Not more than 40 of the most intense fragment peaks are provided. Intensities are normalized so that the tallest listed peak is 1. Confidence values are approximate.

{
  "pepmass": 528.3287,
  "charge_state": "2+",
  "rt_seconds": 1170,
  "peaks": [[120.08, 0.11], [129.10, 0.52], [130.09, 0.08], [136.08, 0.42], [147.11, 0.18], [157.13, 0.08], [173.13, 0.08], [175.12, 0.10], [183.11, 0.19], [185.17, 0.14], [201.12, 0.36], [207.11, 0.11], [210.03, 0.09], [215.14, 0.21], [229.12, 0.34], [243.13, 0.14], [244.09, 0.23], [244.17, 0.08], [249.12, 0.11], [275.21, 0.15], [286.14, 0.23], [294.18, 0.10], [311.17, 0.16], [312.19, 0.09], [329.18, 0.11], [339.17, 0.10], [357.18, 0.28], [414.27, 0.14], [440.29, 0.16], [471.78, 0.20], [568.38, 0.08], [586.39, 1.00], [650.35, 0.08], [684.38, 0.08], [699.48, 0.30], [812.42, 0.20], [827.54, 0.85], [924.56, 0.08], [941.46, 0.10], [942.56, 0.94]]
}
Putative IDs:
  IDGALPTIKK, near certain
Mods: none | Elemental formula: C48H86N12O14 | Theoretical neutral mass: 1054.6386 Da | Explained intensity: 73% | Stretches of unproven order: P6-I8
Identified fragments: y1-H2O at 129.10, y1-NH3 at 130.09, y1 at 147.11, a2 at 201.12, internal TI at 215.14, b2 at 229.12, internal DGA at 244.09, y2 at 275.21, b3 at 286.14, internal LPT-H2O at 294.18, internal LPT at 312.19, a4 at 329.18, b4-H2O at 339.17, b4 at 357.18, y8(2+) at 414.27, y9(2+) at 471.78, y5-H2O at 568.38, y5 at 586.39, b7-H2O at 650.35, y6 at 699.48, y8 at 827.54, y9 at 942.56

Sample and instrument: Proteins were cut into peptides with trypsin. Fragmentation was done with HCD.